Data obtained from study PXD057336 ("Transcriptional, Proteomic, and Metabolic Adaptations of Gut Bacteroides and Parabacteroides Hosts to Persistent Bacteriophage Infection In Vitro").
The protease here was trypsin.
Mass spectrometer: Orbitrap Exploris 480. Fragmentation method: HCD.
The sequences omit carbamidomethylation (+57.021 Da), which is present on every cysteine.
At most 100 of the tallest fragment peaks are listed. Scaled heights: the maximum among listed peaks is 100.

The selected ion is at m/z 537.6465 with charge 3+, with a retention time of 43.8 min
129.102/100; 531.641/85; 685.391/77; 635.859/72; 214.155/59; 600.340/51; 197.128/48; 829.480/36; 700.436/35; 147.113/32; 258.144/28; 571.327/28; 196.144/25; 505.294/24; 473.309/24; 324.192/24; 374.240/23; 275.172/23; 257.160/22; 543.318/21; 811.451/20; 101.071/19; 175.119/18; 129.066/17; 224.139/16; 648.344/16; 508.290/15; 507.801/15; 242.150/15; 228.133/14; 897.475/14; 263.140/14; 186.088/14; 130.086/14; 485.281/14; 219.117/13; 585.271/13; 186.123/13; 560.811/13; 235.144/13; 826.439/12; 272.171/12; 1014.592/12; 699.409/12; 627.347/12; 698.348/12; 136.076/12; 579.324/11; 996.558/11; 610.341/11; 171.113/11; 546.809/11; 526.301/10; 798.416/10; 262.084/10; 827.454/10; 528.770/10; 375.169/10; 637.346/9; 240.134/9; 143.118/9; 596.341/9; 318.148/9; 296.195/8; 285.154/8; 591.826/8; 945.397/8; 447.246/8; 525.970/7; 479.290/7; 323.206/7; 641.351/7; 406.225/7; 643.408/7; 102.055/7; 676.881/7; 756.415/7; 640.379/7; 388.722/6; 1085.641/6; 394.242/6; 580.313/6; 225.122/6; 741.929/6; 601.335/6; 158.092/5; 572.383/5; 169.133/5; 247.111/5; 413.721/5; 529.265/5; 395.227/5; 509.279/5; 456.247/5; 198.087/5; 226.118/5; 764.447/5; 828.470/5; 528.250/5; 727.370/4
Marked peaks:
129.102  y1-H2O
531.641  p-H2O+++
685.391  y14++
635.859  y13++
214.155  a2
600.340  y12++
829.480  y8
700.436  y7
147.113  y1
258.144  y2-NH3
473.309  y4
324.192  b3-NH3
374.240  y3
275.172  y2
257.160  y2-H2O
543.318  y11++
101.071  a1
129.066  internal AG
224.139  b2-H2O
508.290  b5-H2O
507.801  y10++
242.150  b2
228.133  internal VQ
186.088  internal AN
130.086  y1-NH3
186.123  internal GK
560.811  b12-H2O++
1014.592  y10
627.347  y13-NH3++
579.324  b6-H2O
610.341  b13-H2O++
171.113  internal VA
526.301  b5
143.118  internal VA-CO
285.154  internal VAN
591.826  y12-NH3++
447.246  b9-H2O++
479.290  y9++
323.206  b3-H2O
643.408  y6
102.055  Imm-E
676.881  y14-NH3++
1085.641  y11
394.242  b4-H2O
580.313  b6-NH3
225.122  b2-NH3
741.929  y15++
158.092  internal AN-CO
572.383  y5
395.227  b4-NH3
509.279  b5-NH3
456.247  b9++
764.447  b8-H2O
Candidate peptides:
1) QIVANAGKEGAVVVQK [99%]
Elemental formula: C70H123N21O22; Explained intensity: 67%; Backbone bonds with an ion: 15 of 15; Stretches of unproven order: none